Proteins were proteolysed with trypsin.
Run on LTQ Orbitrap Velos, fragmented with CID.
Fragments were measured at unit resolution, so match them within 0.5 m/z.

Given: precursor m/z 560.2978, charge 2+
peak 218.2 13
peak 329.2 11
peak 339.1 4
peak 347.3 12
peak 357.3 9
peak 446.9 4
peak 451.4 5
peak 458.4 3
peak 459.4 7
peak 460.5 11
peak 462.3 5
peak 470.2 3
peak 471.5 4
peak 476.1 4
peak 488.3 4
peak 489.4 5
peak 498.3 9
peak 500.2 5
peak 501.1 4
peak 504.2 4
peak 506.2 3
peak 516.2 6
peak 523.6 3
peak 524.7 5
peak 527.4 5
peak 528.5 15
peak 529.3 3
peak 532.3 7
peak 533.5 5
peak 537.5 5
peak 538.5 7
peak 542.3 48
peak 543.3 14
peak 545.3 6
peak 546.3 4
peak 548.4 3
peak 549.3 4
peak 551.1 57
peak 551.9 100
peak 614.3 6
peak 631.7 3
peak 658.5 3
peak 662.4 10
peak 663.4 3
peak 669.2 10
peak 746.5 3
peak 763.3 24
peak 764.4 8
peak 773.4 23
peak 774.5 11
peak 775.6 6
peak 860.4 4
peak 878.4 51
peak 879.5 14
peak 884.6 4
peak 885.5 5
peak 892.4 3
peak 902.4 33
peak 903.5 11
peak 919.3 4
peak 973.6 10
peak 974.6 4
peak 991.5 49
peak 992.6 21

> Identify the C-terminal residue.
Lysine (K).

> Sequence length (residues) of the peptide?
A total of 10 residues.

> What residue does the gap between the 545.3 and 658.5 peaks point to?
A residue mass of 113.1, that of leucine or isoleucine (L/I), matches the observed gap of 113.2.

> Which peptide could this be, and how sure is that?
KLDTSIDEAK
Assignment confidence: confident, 99%

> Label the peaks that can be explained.
218.2: y2, 329.2: a3 or y3-H2O, 347.3: y3, 357.3: b3, 458.4: b4, 462.3: y4, 545.3: b5, 551.1: parent-H2O++, 658.5: b6, 662.4: y6, 663.4: y6 13C, 763.3: y7, 764.4: y7 13C, 773.4: b7, 774.5: b7 13C, 860.4: y8-H2O, 878.4: y8, 879.5: y8 13C, 885.5: b8-NH3, 902.4: b8, 903.5: b8 13C, 973.6: b9, 991.5: y9, 992.6: y9 13C

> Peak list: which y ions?
y2, y3, y4, y6, y7, y8 and y9.

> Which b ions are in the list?
b3, b4, b5, b6, b7, b8 and b9.